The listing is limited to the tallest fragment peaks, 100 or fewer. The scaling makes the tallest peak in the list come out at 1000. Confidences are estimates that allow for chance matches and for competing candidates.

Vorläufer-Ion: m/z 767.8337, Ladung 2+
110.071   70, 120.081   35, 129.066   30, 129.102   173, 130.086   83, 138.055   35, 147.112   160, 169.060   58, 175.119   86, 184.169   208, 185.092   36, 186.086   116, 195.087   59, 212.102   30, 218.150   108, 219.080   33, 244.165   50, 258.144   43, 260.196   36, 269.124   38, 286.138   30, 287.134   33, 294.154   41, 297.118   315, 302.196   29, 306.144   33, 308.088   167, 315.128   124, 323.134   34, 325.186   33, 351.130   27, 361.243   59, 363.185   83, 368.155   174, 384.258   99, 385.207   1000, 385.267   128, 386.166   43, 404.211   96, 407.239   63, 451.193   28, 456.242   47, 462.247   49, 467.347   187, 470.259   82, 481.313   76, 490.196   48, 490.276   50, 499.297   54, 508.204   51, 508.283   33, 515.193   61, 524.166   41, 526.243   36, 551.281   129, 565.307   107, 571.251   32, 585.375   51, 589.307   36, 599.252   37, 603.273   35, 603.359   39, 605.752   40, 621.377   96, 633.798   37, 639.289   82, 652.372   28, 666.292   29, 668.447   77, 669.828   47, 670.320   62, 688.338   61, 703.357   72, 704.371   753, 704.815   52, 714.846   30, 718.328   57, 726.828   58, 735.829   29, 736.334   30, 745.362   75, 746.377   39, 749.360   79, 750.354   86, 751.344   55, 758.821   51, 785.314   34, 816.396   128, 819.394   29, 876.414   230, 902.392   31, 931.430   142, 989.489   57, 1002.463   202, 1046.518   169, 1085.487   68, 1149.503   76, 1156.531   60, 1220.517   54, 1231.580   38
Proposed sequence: EGQAM(ox)ADAGHFGEAK, secure
Modifications: oxidation on M5; Formula: C63H95N19O24S; Calculated mass: 1533.6518 Da; Mass error: +0.7 ppm; Share of listed intensity explained: 30%; Bond coverage: 11 of 14; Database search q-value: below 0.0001; Protein: Spectrin beta chain (sptbn1, A0AB13A3L2); Protein's organism: Danio rerio; Neutral mass: 1533.653 Da
Peak labels:
Imm-H 110.071
Imm-F 120.081
y1-H2O 129.102
y1-NH3 130.086
y1 147.112
b2-H2O 169.060
y2 218.150
a3 287.134
b3-H2O 297.118
b3 315.128
b4-H2O 368.155
b4 386.166
y4 404.211
b5-H2O 515.193
y5 551.281
y13-NH3++ 666.292
y6-H2O 670.320
y6 688.338
p-CH4SO++ 735.829
p-CH4SO++ isotope 736.334
y7 745.362
p-H2O++ 758.821
y8 816.396
y9 931.430
y10 1002.463
y11 1149.503
y12-CH4SO 1156.531
y12 1220.517

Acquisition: Organism(s): Danio rerio. Sample details: material: whole brain homogenate. Enzyme: trypsin. The instrument used was Q Exactive.